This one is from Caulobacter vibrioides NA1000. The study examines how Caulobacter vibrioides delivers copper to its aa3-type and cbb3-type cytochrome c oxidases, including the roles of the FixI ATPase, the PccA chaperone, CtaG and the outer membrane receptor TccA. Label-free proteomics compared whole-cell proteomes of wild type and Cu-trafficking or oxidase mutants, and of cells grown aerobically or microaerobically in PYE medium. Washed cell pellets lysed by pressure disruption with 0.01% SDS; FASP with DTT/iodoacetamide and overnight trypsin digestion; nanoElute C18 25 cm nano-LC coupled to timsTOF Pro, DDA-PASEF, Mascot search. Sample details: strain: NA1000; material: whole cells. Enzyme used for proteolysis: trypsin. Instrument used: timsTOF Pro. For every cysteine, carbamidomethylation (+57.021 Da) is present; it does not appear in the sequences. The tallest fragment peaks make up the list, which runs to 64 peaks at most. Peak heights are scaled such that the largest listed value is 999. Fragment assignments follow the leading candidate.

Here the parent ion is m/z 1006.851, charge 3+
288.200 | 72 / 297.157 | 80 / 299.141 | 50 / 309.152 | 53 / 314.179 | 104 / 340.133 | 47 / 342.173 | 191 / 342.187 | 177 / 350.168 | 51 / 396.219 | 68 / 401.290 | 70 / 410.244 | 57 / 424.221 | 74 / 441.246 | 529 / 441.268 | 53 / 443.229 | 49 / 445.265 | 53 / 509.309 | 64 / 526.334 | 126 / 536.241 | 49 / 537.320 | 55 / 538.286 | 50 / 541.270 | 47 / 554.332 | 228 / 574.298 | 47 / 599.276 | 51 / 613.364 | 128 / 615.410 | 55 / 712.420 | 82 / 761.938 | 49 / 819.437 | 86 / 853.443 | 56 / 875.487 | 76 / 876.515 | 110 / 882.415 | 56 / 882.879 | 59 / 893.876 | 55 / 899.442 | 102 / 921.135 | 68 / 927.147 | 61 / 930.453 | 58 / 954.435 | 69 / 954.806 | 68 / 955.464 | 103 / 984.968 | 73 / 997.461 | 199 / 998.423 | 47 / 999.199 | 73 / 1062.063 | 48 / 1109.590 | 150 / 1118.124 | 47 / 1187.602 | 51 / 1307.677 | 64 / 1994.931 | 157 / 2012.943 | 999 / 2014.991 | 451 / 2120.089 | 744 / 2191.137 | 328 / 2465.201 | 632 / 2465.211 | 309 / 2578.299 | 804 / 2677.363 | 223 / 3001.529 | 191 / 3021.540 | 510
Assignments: y2 (288.200), y3 (401.290), y5 (613.364), y7 (875.487), y9 (1109.590), y14 2+ (819.437), y20 (2120.089), y21 (2191.137), y23 (2465.211), y24 (2578.299), y25 (2677.363), b4 (342.173), b5 (441.246), b6 (554.332), b9 (899.442), b20 2+ (955.464), b5-NH3 (424.221), b9-NH3 (882.415), a6 (526.334)
Likeliest peptide: AGNVVICNAPGTGVADDKAVYAYVPDIIR [0.90]
PTMs: only the fixed ones; Chemical formula: C133H212N36O42S; Calculated mass: 3017.5281 Da; Explained intensity: 44%; Bond coverage: 11 of 28; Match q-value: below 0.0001; Organism: Caulobacter vibrioides; Order taken from the database: A1-V4, C7-N8, P10-A15, D16-V20, Y21-A22, Y23-V24, P25-D26, I28-R29